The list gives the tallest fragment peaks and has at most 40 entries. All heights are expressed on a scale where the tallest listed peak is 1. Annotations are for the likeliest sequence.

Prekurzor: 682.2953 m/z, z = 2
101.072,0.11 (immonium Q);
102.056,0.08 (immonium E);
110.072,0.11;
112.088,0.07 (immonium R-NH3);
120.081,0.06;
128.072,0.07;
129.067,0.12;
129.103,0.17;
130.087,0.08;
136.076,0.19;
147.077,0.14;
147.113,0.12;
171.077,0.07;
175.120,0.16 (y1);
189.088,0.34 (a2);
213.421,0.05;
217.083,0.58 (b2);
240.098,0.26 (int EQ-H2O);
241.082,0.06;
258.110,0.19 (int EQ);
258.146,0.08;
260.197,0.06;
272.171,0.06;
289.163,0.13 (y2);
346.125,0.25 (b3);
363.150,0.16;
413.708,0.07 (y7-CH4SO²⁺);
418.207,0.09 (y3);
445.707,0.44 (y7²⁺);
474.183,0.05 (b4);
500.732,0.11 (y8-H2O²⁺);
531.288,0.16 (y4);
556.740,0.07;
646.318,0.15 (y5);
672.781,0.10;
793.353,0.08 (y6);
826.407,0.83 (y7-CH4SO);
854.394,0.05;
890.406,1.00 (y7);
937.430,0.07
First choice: SEEQPM[Oxidation]DLENR
Reliability: 99%
PTMs: oxidation on M6
Molecular formula: C53H86N16O24S
Error: +2.8 ppm
Backbone bonds with an ion: 9 of 10
Source protein: Remodeling and spacing factor 1 (RSF1, Q96T23)
Protein positions: 255-265
Taxon: Homo sapiens
Order taken from the database: S1-E2

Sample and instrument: Taxon: Homo sapiens. Conditions of this sample: strain: U-2 OS; material: cells. Enzyme used for proteolysis: trypsin. Instrument: Q Exactive HF, HCD.